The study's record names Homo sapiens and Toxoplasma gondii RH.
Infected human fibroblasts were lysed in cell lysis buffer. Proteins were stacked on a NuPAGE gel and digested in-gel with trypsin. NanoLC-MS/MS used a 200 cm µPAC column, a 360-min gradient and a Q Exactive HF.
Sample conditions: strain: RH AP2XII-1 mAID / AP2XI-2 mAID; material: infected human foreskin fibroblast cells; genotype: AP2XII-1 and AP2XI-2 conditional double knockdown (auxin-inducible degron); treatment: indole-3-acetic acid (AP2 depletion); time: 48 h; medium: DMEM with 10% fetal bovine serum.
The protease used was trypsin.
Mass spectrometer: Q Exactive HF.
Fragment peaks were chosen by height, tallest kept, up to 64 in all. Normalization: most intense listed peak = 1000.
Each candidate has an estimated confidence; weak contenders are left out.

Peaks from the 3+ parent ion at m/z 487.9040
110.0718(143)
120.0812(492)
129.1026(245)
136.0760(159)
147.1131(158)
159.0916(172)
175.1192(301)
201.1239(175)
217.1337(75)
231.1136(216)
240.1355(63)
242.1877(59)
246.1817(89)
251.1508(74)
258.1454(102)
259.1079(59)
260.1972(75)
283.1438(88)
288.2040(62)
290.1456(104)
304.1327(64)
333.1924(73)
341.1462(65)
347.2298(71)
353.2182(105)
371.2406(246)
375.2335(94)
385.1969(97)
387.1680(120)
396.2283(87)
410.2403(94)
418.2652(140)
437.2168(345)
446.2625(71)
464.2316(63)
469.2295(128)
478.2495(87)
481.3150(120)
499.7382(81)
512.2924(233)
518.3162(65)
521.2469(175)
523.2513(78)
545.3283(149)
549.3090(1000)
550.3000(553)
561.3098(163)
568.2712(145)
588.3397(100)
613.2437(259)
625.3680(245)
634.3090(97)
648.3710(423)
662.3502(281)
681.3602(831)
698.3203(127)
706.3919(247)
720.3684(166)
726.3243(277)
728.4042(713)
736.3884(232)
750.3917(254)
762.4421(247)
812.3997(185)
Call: GVDHGM(+15.99)LWLFDR - 0.99
Mods: oxidation on M6 | Formula: C66H96N18O18S | Calculated monoisotopic mass: 1460.6871 Da | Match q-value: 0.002 | Neutral mass: 1460.690 Da
Fragment matches: {"110.07": "imm(H)", "120.08": "imm(F)", "129.10": "a2", "159.09": "imm(W)", "175.12": "y1", "290.15": "y2", "437.22": "y3", "550.30": "y4", "613.24": "b6", "726.32": "b7", "736.39": "y5"}